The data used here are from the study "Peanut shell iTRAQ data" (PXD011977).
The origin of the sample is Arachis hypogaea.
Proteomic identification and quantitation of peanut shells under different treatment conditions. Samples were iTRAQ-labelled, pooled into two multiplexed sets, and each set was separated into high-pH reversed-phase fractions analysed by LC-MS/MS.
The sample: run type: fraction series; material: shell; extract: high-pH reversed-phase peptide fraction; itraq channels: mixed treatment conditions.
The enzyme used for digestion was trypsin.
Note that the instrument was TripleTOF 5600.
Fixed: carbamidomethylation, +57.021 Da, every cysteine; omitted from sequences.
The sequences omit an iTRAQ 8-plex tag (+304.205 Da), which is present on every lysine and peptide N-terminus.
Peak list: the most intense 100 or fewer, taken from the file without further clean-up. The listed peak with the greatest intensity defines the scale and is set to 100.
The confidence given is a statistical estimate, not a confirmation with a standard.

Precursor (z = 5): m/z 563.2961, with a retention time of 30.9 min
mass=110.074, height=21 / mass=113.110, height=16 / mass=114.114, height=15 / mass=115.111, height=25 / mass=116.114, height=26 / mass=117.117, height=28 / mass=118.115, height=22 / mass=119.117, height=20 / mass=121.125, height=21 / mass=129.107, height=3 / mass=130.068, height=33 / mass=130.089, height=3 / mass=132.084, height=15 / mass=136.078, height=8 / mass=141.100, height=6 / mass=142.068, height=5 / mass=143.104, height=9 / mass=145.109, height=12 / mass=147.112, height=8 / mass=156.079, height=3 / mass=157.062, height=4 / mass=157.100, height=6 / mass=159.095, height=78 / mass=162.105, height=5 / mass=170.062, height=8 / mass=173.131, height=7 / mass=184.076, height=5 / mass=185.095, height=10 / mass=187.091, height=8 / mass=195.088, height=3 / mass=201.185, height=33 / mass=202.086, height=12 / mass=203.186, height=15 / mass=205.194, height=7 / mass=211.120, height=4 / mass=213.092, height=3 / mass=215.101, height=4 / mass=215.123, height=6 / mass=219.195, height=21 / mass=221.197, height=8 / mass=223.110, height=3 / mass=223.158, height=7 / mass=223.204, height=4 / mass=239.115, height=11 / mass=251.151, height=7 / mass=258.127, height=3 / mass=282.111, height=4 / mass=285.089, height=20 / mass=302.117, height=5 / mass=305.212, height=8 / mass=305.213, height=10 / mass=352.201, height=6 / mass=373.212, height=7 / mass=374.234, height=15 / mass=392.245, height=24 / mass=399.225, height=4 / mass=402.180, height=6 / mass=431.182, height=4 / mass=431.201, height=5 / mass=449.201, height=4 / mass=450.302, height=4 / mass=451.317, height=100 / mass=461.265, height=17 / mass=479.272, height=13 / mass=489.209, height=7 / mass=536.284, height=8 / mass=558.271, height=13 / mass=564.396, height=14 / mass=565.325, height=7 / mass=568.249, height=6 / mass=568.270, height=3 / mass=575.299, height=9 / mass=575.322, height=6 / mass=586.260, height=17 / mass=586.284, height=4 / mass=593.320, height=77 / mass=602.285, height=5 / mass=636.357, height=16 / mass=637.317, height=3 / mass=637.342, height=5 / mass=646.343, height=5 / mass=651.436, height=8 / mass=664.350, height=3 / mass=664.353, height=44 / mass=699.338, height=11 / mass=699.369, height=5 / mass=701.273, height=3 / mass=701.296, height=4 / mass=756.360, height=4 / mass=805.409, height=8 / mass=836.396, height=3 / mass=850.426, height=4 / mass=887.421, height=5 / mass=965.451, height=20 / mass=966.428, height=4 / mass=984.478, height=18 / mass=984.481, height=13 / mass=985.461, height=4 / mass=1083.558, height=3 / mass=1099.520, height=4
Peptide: SSNAWDPSYTHIGIDVNSIK - 0.90
Elemental formula: C111[13C]14H194N32[15N]2O39; Monoisotopic mass: 2811.4653 Da; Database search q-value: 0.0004; Protein: Lectin (Ahy_B09g098987, A0A444XSL0); Location: 154-173; Species: Arachis hypogaea; Observed mass: 2811.444 Da; Order not fixed by the main ion series: P7-N17, S18-I19
Peaks accounted for: 110.074 = imm(H); 113.110 = reporter ion; 114.114 = reporter ion; 115.111 = reporter ion; 116.114 = reporter ion; 117.117 = reporter ion; 118.115 = reporter ion; 119.117 = reporter ion; 136.078 = imm(Y); 305.212 = whole tag; 374.234 = y4-H2O++; 392.245 = b1; 399.225 = int(IGID); 449.201 = int(PSYT); 451.317 = y1; 461.265 = b2-H2O; 479.272 = b2; 489.209 = int(SYTH); 565.325 = a3; 575.299 = b3-H2O; 586.260 = int(PSYTH); 593.320 = b3; 636.357 = a4; 646.343 = b4-H2O; 651.436 = y3; 664.353 = b4; 699.338 = int(PSYTHI); 850.426 = b5; 965.451 = b6